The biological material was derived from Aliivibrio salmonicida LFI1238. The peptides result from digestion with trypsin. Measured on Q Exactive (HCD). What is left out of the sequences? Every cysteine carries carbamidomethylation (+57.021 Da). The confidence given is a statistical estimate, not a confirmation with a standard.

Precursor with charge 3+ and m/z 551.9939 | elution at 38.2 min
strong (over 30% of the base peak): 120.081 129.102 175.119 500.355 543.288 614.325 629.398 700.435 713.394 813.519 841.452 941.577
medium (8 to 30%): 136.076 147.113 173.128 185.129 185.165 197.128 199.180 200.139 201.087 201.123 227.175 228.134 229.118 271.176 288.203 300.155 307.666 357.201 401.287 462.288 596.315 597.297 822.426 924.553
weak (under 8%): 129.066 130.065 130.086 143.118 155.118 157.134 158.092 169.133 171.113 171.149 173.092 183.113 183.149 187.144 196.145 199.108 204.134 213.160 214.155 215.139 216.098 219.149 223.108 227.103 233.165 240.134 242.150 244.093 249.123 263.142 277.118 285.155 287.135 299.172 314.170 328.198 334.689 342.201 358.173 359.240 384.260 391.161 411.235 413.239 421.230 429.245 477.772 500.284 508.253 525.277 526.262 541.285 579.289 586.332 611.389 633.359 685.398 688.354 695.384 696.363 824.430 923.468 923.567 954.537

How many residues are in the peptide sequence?
16 residues.

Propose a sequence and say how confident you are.
KGAATNAVQIAEVLIR, 99%

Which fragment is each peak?
614.325 b7
700.435 y6
813.519 y7
629.398 y5
175.119 y1
841.452 b9
941.577 y8
500.355 y4
713.394 b8
543.288 b6
120.081 b3-H2O++
401.287 y3
199.180 LI-CO internal
307.666 b7++
288.203 y2
924.553 y8-NH3
201.087 AE internal
462.288 y8-H2O++
185.165 VL-CO internal
228.134 VQ internal
201.123 EV-CO internal
597.297 b7-NH3
271.176 y2-NH3
300.155 AEV internal
200.139 VQ-CO internal
227.175 LI internal
185.129 IA internal
596.315 b7-H2O
357.201 b8++
229.118 EV internal
143.118 AV-CO internal
526.262 b6-NH3
157.134 IA-CO internal
213.160 VL internal
384.260 y3-NH3
586.332 a7
158.092 y1-NH3
824.430 b9-NH3
413.239 IAEV internal
214.155 QI-CO internal
923.567 y8-H2O
421.230 b9++
611.389 y5-H2O
173.092 AT internal
328.198 b4
314.170 IAE internal
242.150 QI internal
411.235 b5-H2O
129.066 GA internal
477.772 b10++
696.363 b8-NH3
171.113 AV internal
429.245 b5
287.135 ATN internal
285.155 NAV internal
342.201 EVL internal
299.172 AVQ internal
695.384 b8-H2O
263.142 b6-H2O++
216.098 TN internal
685.398 a8
525.277 b6-H2O
954.537 b10
358.173 AATN internal
240.134 b3-NH3

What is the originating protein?
Aspartate-semialdehyde dehydrogenase (asd, B6EIW4), residues 319 to 334.

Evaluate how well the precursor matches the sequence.
The m/z calculates to 551.9931, so the error is +1.5 ppm.